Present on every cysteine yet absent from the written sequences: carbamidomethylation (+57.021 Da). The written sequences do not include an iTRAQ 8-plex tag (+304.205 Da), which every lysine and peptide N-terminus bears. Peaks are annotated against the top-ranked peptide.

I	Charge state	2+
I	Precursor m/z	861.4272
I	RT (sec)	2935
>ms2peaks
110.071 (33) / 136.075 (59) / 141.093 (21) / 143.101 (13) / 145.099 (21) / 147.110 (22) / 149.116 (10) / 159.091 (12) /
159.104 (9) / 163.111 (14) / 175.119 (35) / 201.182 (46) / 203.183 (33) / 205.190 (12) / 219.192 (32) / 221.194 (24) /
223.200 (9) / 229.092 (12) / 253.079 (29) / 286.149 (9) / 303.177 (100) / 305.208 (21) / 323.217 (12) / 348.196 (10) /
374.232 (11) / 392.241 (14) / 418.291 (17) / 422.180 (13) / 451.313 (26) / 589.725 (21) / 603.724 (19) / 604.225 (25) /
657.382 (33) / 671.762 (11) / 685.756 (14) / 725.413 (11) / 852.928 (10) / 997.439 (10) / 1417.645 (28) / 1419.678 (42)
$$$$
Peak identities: 175.12: y1 +R | 422.18: y3 +SC | 997.44: y8 | 392.24: b1 +S | 725.41: b4 +FSV
Match: SFSVFGEIESCR
Conf.: probable
Alternatives: none
Modified residues: only the fixed ones; Formula: C68[13C]7H116N19[15N]O24S; Monoisotopic mass: 1720.8397 Da; Mass error: +0.1 ppm; Cleavages seen: 4 of 11; Stretches of unproven order: F2-V4, F5-E9, S10-C11

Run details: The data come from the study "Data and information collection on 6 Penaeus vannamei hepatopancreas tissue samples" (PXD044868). The sample analysed here came from Penaeus vannamei. The sample: material: hepatopancreas; treatment: white spot syndrome virus infection; time: 12 h post infection. Enzyme: trypsin. The data come from Q Exactive HF.